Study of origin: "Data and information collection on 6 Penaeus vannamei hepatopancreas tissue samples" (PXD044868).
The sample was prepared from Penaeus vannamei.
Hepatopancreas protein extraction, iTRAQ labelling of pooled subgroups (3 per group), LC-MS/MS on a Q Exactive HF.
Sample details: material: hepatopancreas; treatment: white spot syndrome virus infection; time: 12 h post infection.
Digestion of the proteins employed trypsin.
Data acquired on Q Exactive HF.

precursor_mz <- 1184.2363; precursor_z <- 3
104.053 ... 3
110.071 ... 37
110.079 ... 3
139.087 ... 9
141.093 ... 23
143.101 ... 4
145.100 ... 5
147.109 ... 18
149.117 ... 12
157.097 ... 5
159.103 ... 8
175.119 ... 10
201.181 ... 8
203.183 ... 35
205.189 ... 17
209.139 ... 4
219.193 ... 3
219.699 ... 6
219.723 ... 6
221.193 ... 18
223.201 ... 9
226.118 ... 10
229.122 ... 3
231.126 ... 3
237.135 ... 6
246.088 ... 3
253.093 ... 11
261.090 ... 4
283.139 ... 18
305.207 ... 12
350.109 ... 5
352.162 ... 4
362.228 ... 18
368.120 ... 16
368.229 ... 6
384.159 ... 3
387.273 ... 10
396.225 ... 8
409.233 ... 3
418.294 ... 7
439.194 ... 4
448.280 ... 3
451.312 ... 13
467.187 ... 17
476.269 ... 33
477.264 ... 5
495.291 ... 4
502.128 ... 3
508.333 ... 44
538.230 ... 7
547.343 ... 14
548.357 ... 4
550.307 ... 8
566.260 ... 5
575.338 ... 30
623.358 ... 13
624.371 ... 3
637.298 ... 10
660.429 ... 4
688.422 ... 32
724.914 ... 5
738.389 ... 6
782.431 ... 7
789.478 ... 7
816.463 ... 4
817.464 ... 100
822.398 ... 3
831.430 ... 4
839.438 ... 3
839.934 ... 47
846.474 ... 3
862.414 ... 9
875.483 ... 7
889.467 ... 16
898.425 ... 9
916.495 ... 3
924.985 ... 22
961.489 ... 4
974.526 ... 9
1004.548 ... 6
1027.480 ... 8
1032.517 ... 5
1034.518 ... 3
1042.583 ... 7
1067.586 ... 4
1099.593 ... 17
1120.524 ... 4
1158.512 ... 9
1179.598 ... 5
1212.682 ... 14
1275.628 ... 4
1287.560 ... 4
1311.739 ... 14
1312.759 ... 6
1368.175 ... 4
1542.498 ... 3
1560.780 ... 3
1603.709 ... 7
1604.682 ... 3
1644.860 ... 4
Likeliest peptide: (+304.21)-GNVLEPQGIVHDDVAVANMEMEC(+57.02)DN(+0.98)GK(+304.21)
How sure: very high, 99%
Next best: none in contention
Formula: C134[13C]14H240N40[15N]2O52S3
Explained intensity: 62%
Backbone bonds with an ion: 23 of 26
Measured neutral mass: 3549.687 Da
Peak identities: y1 (451.312), y2 (508.333), y3 (623.358), y4 (738.389), y5 (898.425), y6 (1027.480), y7 (1158.512), y8 (1287.560), b1 (362.228), b2 (476.269), b3 (575.338), b4 (688.422), b5 (817.464), b7 (1042.583), b8 (1099.593), b9 (1212.682), b10 (1311.739), b11(2+) (724.914), b12(2+) (782.431), b13(2+) (839.934), b14(2+) (889.467), b15(2+) (924.985), b16(2+) (974.526), b13-NH3(2+) (831.430), b15-NH3(2+) (916.495), a2 (448.280), a3 (547.343), a4 (660.429), int VH-CO (209.139), int PQ (226.118), int VH (237.135), int NM (246.088), int HD (253.093), int ME (261.090), int PQG (283.139), int VHD (352.162), int HDD (368.120), int PQGI (396.225), int VHDD (467.187), int PQGIV (495.291), immonium M (104.053), immonium H (110.071)